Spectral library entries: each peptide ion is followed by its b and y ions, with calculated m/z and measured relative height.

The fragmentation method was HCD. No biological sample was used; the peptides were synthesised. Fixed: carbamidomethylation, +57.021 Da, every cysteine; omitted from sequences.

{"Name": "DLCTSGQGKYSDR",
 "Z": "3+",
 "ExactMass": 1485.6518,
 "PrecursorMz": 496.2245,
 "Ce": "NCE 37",
 "mzs": [725.358, 540.241, 175.119, 499.239, 997.470, 377.178, 910.438, 549.762, 455.723, 229.118, 629.778, 668.336, 853.416, 363.182, 1098.517, 290.146, 389.149, 427.212, 334.672],
 "intensities": [100.0, 98.0, 74.0, 59.0, 56.0, 43.0, 43.0, 42.0, 33.0, 24.0, 22.0, 19.0, 14.0, 9.0, 8.0, 7.0, 5.0, 5.0, 4.0],
 "annotation": ["y6", "y4", "y1", "y9(2+)", "y9", "y3", "y8", "y10(2+)", "y8(2+)", "b2", "y11(2+)", "y5", "y7", "y6(2+)", "y10", "y2", "b3", "y7(2+)", "y5(2+)"]}

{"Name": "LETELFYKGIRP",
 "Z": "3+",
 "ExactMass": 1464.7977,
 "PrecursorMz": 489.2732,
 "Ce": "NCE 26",
 "mzs": [612.343, 676.864, 243.134, 497.298, 880.504, 442.277, 561.819, 344.182, 733.436, 570.372, 993.588, 272.172],
 "intensities": [100.0, 44.0, 22.0, 14.0, 8.0, 7.0, 7.0, 6.0, 6.0, 5.0, 5.0, 4.0],
 "annotation": ["y10(2+)", "y11(2+)", "b2", "y8(2+)", "y7", "y4", "y9(2+)", "b3", "y6", "y5", "y8", "y2"]}

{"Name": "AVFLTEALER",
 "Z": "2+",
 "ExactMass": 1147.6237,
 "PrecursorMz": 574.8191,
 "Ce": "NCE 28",
 "mzs": [718.373, 978.525, 831.457, 318.181, 171.113, 617.325, 488.283, 489.766, 417.246, 175.119, 304.162, 431.265, 359.690, 532.313, 416.232],
 "intensities": [100.0, 61.0, 43.0, 38.0, 29.0, 27.0, 16.0, 12.0, 6.0, 5.0, 5.0, 5.0, 3.0, 3.0, 2.0],
 "annotation": ["y6", "y8", "y7", "b3", "b2", "y5", "y4", "y8(2+)", "y3", "y1", "y2", "b4", "y6(2+)", "b5", "y7(2+)"]}

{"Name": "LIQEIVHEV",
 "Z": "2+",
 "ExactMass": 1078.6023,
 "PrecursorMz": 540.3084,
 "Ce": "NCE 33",
 "mzs": [384.188, 853.441, 483.256, 725.383, 227.175, 596.340, 484.277, 966.525, 355.234, 298.674, 118.086, 247.129, 427.224, 483.766],
 "intensities": [100.0, 41.0, 39.0, 30.0, 28.0, 22.0, 11.0, 9.0, 7.0, 6.0, 3.0, 3.0, 3.0, 2.0],
 "annotation": ["y3", "y7", "y4", "y6", "b2", "y5", "b4", "y8", "b3", "y5(2+)", "y1", "y2", "y7(2+)", "y8(2+)"]}

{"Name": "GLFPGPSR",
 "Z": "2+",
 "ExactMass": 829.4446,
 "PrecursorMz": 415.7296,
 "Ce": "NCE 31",
 "mzs": [513.278, 257.143, 416.225, 660.346, 171.113, 359.204, 330.677, 175.119, 415.234, 318.181],
 "intensities": [100.0, 47.0, 27.0, 10.0, 8.0, 7.0, 6.0, 4.0, 3.0, 2.0],
 "annotation": ["y5", "y5(2+)", "y4", "y6", "b2", "y3", "y6(2+)", "y1", "b4", "b3"]}

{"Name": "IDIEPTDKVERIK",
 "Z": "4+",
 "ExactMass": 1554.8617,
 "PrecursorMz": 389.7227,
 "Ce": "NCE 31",
 "mzs": [543.319, 229.118, 147.113, 644.409, 494.793, 545.341, 607.841, 386.756, 772.504, 362.549, 887.531, 444.269, 260.197, 416.298, 988.579, 322.708, 342.202],
 "intensities": [100.0, 36.2, 32.8, 32.8, 31.0, 31.0, 20.7, 19.0, 15.5, 13.8, 12.1, 10.3, 8.6, 8.6, 8.6, 3.4, 1.7],
 "annotation": ["y9(2+)", "b2", "y1", "y5", "y8(2+)", "y4", "y10(2+)", "y6(2+)", "y6", "y9(3+)", "y7", "y7(2+)", "y2", "y3", "y8", "y5(2+)", "b3"]}

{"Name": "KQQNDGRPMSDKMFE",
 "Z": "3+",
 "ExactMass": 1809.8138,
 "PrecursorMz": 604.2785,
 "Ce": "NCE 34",
 "mzs": [295.129, 148.060, 693.333, 629.286, 599.273, 614.289, 758.853, 414.210, 257.161, 777.837, 713.808, 984.417, 385.219, 426.169, 492.712, 554.264, 841.867, 528.256, 671.311, 756.323, 827.412, 1257.564, 571.772],
 "intensities": [100.0, 83.0, 46.8, 44.7, 31.9, 23.4, 23.4, 17.0, 12.8, 12.8, 8.5, 8.5, 6.4, 6.4, 6.4, 6.4, 6.4, 4.3, 4.3, 4.3, 4.3, 4.3, 2.1],
 "annotation": ["y2", "y1", "b12(2+)", "b11(2+)", "y10(2+)", "b5", "b13(2+)", "b7(2+)", "b2", "y13(2+)", "y12(2+)", "y8", "b3", "y3", "y8(2+)", "y4", "y14(2+)", "b9(2+)", "b6", "y6", "b7", "b11", "b10(2+)"]}

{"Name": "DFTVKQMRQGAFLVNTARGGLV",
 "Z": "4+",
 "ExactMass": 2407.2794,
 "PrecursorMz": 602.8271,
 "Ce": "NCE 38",
 "mzs": [787.442, 118.086, 364.150, 572.352, 263.103, 673.399, 705.353, 631.819, 501.314, 886.510, 596.301, 761.895, 231.170, 463.219, 726.713, 360.190],
 "intensities": [100.0, 69.0, 59.0, 59.0, 45.0, 44.0, 41.0, 36.0, 12.0, 11.0, 10.0, 9.0, 7.0, 7.0, 7.0, 4.0],
 "annotation": ["y8", "y1", "b3", "y6", "b2", "y7", "b12(2+)", "b11(2+)", "y5", "y9", "b10(2+)", "b13(2+)", "y2", "b4", "b20(3+)", "b6(2+)"]}